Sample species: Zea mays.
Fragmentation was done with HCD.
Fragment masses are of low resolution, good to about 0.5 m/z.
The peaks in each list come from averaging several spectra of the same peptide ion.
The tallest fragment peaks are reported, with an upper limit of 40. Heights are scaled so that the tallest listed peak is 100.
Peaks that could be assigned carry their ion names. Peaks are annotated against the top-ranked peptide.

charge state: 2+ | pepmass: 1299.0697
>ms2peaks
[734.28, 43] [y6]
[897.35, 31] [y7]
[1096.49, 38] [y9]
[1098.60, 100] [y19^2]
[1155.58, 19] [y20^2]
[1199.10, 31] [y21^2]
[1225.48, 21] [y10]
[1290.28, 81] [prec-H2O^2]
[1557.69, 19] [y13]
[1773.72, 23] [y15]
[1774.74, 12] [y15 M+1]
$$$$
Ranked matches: {"SLSNPTSHSEC(+57.02)TAEQAYTWSQGR": "90%"}
Modifications: carbamidomethylation on C11; Chemical formula: C107H161N33O41S; Monoisotopic mass: 2596.1248 Da; Intensity explained: 100%; From protein: NADP-dependent malic enzyme, chloroplastic (MOD1, P16243); Organism: Zea mays; Order taken from the database: S1-L2, P5-H8, S9-E10, C11-A13, Q15-A16, T18-R23